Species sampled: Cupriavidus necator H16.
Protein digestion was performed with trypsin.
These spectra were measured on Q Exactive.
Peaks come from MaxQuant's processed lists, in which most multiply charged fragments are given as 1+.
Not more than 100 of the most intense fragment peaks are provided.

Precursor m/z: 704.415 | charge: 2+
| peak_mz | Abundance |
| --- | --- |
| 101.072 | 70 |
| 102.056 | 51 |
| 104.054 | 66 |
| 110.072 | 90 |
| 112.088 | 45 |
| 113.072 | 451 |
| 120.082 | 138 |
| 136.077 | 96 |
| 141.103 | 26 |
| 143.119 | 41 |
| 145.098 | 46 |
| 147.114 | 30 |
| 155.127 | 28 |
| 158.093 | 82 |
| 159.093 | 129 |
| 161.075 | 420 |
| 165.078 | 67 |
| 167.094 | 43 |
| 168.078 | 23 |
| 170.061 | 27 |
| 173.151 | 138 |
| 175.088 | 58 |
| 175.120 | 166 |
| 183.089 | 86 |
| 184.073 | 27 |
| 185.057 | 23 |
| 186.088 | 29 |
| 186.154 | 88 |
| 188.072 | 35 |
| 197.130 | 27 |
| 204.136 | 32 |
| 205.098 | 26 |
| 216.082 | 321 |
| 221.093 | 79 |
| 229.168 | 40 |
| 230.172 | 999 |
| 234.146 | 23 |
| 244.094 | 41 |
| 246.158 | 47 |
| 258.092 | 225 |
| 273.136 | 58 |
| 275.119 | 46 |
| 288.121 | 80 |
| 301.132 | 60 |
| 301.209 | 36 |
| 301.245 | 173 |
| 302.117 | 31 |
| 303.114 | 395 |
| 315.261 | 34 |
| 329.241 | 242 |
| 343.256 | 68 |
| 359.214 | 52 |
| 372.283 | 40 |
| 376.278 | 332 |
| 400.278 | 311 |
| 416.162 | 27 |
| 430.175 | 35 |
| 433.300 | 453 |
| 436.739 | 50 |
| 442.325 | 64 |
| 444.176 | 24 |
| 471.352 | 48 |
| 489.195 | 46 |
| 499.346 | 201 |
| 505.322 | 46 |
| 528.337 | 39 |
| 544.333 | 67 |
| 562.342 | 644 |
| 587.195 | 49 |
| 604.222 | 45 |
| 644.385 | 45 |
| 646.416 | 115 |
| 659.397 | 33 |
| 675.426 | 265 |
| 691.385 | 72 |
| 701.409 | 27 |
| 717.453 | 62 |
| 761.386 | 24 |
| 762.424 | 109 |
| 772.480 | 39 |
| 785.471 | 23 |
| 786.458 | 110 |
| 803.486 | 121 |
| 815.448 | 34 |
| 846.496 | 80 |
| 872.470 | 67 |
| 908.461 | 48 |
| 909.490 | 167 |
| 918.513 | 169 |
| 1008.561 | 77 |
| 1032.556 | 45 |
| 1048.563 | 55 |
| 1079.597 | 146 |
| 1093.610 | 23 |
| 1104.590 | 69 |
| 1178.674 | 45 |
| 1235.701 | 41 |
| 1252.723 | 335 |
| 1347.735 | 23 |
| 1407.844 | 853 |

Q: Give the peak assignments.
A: y1 +K(tmt) = 376.278, y2 +E = 505.322, y3 +G = 562.342, y4 +Q(deam) = 691.385, y5 +A = 762.424, y6 +F = 909.490, y7 +V = 1008.561, y8 +A = 1079.597, b1 +(tmt)-V = 329.241, b2 +A = 400.278, b3 +V = 499.346, b4 +F = 646.416, b5 +A = 717.453, b6 +Q(deam) = 846.496, b8 +GE = 1032.556, y3-H2O = 544.333, a1 = 301.245, a2 = 372.283, a3 = 471.352, Imm-E = 102.056, Imm-F = 120.082, tag ion = 230.172

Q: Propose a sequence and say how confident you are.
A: (tmt)-VAVFAQ(deam)GEK(tmt)
Certainty: 0.99
Lower-ranked matches: none found

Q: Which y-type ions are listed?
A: y1, y2, y3, y4, y5, y6, y7 and y8.

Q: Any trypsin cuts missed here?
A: It has none.